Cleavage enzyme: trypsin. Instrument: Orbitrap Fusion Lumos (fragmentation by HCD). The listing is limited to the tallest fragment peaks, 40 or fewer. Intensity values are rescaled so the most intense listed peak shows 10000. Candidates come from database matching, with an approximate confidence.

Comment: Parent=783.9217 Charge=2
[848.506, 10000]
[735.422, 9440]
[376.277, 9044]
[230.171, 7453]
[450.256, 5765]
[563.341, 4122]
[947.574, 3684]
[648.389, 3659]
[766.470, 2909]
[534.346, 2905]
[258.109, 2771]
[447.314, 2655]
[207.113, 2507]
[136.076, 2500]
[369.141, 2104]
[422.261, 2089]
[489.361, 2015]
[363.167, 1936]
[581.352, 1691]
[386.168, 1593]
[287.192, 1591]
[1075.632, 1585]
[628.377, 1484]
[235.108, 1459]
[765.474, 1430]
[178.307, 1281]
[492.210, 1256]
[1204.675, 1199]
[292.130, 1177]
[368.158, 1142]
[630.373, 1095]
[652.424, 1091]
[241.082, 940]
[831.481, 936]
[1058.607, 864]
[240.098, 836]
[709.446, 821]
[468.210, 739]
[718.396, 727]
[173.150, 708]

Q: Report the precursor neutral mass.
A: The expression (m/z − 1.00728) × 2 evaluates to 1565.829 Da.

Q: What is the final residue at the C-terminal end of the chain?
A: K = lysine.

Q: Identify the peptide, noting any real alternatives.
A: AYQEQVLSNSAK[+229.1629] (0.99)

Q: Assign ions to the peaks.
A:
ion	m/z
immonium Y	136.076
a2	207.113
cleaved tag	230.171
b2	235.108
int QE-H2O	240.098
int QE	258.109
int YQ	292.130
b3	363.167
int QEQ-H2O	368.158
y1	376.277
int QEQ	386.168
y2	447.314
b4	492.210
y3	534.346
y4-H2O	630.373
y4	648.389
y5-NH3	718.396
y5	735.422
y6-NH3	831.481
y6	848.506
y7	947.574
y8-NH3	1058.607
y8	1075.632
y9	1204.675

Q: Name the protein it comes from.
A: Serine hydroxymethyltransferase 1, mitochondrial (SHM1, Q9SZJ5), residues 354 to 365; it is shared, with other genes numbering 2.